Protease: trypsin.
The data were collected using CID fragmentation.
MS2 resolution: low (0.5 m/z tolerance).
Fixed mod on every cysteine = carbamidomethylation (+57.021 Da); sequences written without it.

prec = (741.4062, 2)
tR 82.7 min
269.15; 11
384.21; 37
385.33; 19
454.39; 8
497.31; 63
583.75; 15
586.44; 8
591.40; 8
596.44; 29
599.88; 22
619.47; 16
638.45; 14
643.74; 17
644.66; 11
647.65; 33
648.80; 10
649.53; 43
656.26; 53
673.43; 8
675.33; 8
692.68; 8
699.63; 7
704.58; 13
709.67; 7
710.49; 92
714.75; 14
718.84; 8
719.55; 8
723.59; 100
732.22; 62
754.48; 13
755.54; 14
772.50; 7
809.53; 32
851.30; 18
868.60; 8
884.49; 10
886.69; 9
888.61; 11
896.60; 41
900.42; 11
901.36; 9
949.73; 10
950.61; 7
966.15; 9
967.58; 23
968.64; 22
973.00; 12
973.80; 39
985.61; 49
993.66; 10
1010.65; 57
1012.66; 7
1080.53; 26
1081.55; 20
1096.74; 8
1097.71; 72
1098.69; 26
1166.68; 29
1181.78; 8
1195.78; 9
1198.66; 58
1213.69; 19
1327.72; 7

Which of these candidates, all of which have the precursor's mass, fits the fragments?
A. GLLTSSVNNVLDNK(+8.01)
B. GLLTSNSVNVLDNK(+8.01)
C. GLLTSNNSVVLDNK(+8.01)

Option B, GLLTSNSVNVLDNK(+8.01). Matched b and y ions per candidate: 17 for A, 20 for B and 17 for C.

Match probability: 99%
Peak identities: y2 = 269.15, y3 = 384.21, b4 = 385.33, b5-H2O = 454.39, y4 = 497.31, b6 = 586.44, y5 = 596.44, y11++ = 599.88, b7 = 673.43, y6 = 710.49, p-H2O++ = 732.22, b8-H2O = 754.48, b8-NH3 = 755.54, b8 = 772.50, y7 = 809.53, b9-H2O = 868.60, y8 = 896.60, b10-H2O = 967.58, b10 = 985.61, y9 = 1010.65, y10 = 1097.71, b11 = 1098.69, b12-H2O = 1195.78, y11 = 1198.66, b12 = 1213.69, b13 = 1327.72